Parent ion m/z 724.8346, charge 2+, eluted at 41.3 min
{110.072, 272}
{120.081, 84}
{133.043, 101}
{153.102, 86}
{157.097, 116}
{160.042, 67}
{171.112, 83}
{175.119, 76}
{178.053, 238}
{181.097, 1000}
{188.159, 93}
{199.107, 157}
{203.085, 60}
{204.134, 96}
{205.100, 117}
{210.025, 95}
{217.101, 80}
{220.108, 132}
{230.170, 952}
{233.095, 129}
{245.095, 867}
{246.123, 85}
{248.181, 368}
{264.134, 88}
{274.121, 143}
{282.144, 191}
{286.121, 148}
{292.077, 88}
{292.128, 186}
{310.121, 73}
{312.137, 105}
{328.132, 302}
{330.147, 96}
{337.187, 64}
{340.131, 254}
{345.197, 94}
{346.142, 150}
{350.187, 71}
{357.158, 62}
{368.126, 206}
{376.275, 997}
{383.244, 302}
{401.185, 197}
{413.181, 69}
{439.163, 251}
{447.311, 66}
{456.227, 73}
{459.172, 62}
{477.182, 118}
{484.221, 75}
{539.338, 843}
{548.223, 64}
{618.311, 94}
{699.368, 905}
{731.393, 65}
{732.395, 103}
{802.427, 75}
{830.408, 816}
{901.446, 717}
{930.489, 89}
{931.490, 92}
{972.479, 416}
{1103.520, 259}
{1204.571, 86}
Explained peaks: 133.043 [imm C(cam)]; 171.112 [PT-CO internal]; 181.097 [b2-CH4SO]; 199.107 [PT internal]; 203.085 [MA internal]; 205.100 [TM-CO internal]; 217.101 [a2]; 230.170 [intact tag]; 233.095 [TM internal]; 245.095 [b2]; 274.121 [MAA internal]; 282.144 [b3-CH4SO]; 292.077 [MC[Carbamidomethyl] internal]; 312.137 [PTM-H2O internal]; 328.132 [b3-H2O]; 330.147 [PTM internal]; 346.142 [b3]; 376.275 [y1]; 401.185 [PTMA internal]; 459.172 [b4-H2O]; 477.182 [b4]; 484.221 [b5-CH4SO]; 539.338 [y2]; 548.223 [b5]; 699.368 [y3]; 830.408 [y4]; 901.446 [y5]; 972.479 [y6]; 1103.520 [y7]; 1204.571 [y8]
Potential peptides:
* M[Oxidation]PTMAAMC[Carbamidomethyl]YK[TMT6plex], probability 98%
Modified residues: oxidation on M1, carbamidomethylation on C8 and a TMT 6/10/11-plex tag on K10 | Monoisotopic mass: 1447.6535 Da | Intensity explained: 70% | Bond coverage: 8 of 9

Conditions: Proteolysis: trypsin.